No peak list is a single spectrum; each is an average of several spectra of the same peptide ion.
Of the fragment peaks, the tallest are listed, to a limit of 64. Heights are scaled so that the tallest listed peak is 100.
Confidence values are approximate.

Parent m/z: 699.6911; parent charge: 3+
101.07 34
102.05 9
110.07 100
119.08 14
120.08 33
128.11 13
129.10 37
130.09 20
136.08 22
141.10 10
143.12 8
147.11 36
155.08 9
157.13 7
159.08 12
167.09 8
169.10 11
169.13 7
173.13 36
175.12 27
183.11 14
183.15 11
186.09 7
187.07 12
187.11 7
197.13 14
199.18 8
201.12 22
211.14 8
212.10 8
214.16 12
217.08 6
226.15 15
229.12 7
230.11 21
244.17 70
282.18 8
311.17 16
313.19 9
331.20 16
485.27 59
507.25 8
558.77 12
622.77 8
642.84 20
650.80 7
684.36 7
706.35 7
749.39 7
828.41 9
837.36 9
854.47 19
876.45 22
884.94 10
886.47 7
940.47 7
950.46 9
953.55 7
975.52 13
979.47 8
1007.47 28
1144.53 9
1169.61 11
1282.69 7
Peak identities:
- 110.07: Imm-H
- 244.17: y2
- 485.27: y5
- 129.10: y1-H2O
- 173.13: a2
- 147.11: y1
- 101.07: Imm-Q
- 1007.47: b9
- 201.12: b2
- 230.11: int. TQ
- 130.09: y1-NH3
- 854.47: y9
- 331.20: y3
- 311.17: b3-H2O
- 226.15: y2-H2O
- 183.11: b2-H2O
- 884.94: y17^2
- 950.46: b8
- 1144.53: b10
- 102.05: Imm-E
- 313.19: y3-H2O
- 828.41: y16^2
- 155.08: int. PG
- 837.36: b7
- 979.47: a9
- 212.10: int. TQ-H2O
- 650.80: b12^2
- 953.55: y10
- 940.47: y18-NH3^2
- 229.12: int. LD
- 684.36: y7
Matches:
1) VTQLDEELGHVGLAQPGSPK plus a sodium ion in place of a proton (+21.982 Da), site not determined (confidence 0.99)
Organism: Escherichia coli

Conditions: The sample comes from Escherichia coli. Fragmentation method: HCD.